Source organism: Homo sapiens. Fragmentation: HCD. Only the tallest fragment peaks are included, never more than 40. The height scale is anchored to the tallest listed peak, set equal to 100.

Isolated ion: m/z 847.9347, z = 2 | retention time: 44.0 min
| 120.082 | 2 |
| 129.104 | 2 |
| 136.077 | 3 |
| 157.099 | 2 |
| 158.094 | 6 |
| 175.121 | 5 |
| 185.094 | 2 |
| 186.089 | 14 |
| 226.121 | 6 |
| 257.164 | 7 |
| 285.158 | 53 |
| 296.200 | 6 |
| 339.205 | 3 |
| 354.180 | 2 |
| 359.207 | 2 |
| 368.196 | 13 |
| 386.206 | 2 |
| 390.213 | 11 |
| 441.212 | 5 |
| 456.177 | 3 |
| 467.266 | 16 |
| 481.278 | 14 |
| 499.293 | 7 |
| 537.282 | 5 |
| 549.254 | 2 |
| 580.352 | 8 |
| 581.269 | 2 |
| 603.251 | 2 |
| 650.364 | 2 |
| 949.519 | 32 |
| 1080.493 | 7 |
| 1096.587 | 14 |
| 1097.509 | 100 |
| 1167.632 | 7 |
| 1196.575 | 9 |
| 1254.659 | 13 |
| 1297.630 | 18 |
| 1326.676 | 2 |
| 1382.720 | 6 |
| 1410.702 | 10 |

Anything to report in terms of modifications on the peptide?
No, none.

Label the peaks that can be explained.
mz,ion
175.12,y1 +R
537.28,y4 +NFT
650.36,y5 +I
949.52,y8 +PTT
1096.59,y9 +F
1167.63,y10 +A
1254.66,y11 +S
1382.72,y13 +GA
185.09,b2 +SP
441.21,b5 +QGA
158.09,y1-NH3
581.27,b7-H2O
157.10,a2
285.16,a3
354.18,internal PQGA
120.08,Imm-F

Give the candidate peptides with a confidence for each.
1. SPQGASAFPTTINFTR: 0.98
Probably mixed in: NAVITVPAYFNDSQR (2+, m/z 847.93): b2 186.09, y3 390.21, b5 499.29, y9 1097.51, y10 1196.58, y11 1297.63